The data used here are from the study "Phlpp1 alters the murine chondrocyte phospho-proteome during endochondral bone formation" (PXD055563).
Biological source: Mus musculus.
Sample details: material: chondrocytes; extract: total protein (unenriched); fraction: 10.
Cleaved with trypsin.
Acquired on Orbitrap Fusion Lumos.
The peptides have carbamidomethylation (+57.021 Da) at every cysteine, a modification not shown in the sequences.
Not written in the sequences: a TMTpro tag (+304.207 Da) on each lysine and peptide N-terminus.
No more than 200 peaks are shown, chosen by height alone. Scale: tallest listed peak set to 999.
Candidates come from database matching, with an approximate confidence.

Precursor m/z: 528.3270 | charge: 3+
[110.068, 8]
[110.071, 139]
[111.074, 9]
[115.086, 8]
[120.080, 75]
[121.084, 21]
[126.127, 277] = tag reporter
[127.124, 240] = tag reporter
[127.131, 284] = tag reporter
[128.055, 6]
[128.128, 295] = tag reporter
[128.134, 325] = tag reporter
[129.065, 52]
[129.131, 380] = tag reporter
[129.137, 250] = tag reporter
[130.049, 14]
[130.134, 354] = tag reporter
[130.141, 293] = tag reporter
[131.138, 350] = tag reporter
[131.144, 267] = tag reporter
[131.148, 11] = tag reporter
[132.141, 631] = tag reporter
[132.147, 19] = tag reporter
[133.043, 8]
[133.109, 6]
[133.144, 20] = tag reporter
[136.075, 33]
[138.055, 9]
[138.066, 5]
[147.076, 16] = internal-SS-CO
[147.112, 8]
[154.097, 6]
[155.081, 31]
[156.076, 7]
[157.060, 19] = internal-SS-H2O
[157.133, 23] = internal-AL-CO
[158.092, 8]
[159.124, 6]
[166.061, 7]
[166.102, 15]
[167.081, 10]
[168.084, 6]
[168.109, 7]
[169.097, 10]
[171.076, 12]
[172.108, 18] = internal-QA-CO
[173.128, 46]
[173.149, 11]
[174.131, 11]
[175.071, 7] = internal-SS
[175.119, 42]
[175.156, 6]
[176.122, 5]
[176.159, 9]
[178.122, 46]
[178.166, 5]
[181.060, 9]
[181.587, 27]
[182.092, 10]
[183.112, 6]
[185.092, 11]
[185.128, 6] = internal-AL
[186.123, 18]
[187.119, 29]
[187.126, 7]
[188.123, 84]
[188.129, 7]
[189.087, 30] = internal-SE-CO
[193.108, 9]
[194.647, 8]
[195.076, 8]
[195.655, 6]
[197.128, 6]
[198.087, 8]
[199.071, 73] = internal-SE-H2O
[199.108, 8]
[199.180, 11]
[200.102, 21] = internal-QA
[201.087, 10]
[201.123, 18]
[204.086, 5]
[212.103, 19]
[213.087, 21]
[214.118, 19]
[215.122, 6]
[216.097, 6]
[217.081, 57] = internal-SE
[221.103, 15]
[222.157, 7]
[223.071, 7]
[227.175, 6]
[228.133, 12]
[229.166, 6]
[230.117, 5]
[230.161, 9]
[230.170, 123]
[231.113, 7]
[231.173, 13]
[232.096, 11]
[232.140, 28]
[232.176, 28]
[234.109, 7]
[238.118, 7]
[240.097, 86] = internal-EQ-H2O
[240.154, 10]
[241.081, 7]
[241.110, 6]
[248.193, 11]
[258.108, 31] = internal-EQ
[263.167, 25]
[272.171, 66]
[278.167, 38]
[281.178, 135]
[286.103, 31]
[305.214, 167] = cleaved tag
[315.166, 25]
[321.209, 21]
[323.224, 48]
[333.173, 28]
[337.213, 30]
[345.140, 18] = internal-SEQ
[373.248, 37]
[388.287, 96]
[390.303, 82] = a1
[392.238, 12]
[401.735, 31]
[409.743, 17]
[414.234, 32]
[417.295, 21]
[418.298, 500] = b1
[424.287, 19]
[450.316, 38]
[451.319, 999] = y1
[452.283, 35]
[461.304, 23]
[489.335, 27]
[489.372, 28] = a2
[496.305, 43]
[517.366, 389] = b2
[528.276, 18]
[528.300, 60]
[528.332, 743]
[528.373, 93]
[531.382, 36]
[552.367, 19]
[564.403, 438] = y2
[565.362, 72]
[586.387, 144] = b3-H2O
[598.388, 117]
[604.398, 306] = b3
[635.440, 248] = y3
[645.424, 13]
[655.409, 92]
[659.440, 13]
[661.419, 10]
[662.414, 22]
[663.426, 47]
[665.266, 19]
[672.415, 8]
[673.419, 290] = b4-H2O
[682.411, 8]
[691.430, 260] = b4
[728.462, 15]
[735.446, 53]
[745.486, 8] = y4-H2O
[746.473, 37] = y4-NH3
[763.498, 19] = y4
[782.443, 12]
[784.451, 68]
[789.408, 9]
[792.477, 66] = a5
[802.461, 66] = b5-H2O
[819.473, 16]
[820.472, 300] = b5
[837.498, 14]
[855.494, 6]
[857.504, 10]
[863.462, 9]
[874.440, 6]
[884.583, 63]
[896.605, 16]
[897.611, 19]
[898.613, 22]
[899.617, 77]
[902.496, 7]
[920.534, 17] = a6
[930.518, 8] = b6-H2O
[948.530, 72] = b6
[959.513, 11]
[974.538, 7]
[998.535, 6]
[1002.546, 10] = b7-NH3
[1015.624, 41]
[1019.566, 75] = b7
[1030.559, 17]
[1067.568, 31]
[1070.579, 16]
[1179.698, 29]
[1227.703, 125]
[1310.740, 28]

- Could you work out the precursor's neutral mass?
  1581.959 Da, the result of (m/z minus 1.00728) times 3.

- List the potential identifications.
  - LVSSEQALK 0.99